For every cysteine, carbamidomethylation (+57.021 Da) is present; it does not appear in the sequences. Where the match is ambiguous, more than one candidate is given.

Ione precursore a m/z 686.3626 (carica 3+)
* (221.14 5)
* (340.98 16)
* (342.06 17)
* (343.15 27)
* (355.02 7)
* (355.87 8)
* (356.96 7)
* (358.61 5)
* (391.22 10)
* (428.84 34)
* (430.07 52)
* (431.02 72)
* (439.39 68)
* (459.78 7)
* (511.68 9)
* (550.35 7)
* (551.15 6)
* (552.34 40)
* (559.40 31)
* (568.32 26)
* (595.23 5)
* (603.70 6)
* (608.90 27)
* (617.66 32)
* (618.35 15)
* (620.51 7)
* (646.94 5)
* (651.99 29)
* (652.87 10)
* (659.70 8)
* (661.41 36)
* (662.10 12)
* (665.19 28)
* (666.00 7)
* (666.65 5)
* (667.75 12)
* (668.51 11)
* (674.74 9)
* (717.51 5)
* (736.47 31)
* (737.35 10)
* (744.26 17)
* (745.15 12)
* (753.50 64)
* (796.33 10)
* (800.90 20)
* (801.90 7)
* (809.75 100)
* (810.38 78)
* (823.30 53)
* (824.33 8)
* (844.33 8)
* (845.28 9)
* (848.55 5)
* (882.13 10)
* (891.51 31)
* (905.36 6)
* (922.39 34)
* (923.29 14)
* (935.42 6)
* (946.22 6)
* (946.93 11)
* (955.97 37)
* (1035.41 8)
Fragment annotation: y3 +YEK 439.39, y4 +L 552.34, y5 +L 665.19, y6 +A 736.47, y7 +S 823.30, y8 +V 922.39, y9 +L 1035.41, b3 +DM[+15.9949]K 391.22, b8 935.42, b9++ +S 511.68, b10++ +L 568.32, b11++ +V 617.66, b12++ +S 661.41, b14++ +AL 753.50, b15++ +L 809.75, b16++ +Y 891.51, b17++ +E 955.97, y8-NH3 905.36, b10-H2O++ 559.40, b11-H2O++ 608.90, b14-H2O++ 744.26, b15-H2O++ 800.90, b17-H2O++ 946.93, y5 isotope 666.00, y6 isotope 737.35, y7 isotope 824.33, y8 isotope 923.29
Candidate peptides: {"DM[+15.9949]KPQTFASLVSALLYEK": "99%"}
Modified residues: oxidation on M2
Precursor mass error: +5.3 ppm
Matched intensity: 58%
Protein: Proteasome subunit beta type-3 (PBC1, Q9LST7)
Protein positions: 81-98
Precursor neutral mass: 2056.066 Da

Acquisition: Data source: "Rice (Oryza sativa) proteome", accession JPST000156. The sample is from Oryza sativa. The sample: material: undifferentiated cultured cells; extract: tryptic digest; fraction: IEF fraction 4. The proteins had been digested by trypsin. Source instrument: LTQ Orbitrap. Fragments were measured at unit resolution, so match them within 0.5 m/z.